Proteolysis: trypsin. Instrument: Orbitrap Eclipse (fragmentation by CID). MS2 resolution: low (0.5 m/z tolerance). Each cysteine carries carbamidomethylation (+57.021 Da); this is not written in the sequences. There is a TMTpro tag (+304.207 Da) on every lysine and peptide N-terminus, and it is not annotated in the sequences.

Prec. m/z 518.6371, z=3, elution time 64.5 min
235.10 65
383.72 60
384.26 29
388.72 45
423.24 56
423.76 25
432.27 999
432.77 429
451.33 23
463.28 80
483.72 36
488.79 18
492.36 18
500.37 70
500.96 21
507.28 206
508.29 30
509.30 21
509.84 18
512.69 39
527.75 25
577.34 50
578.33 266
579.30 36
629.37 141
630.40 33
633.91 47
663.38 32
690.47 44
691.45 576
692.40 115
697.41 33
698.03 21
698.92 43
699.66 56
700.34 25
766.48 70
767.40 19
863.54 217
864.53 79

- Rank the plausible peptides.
  SDAIPHEVLLR
Estimated probability: 99%

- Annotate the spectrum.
  500.37,y4
629.37,y5
766.48,y6
383.72,y6++
863.54,y7
432.27,y7++
507.28,b2
578.33,b3
691.45,b4
463.28,b6++
527.75,b7++
577.34,b8++
633.91,b9++
690.47,b10++
663.38,a4
508.29,b2 M+1
579.30,b3 M+1
630.40,y5 M+1
692.40,b4 M+1
767.40,y6 M+1
864.53,y7 M+1

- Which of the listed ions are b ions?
  b2, b3, b4, b6, b7, b8, b9 and b10.

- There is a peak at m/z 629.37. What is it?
  The peak at m/z 629.37 is assigned to y5, which represents the last 5 residues (EVLLR), charge 1+.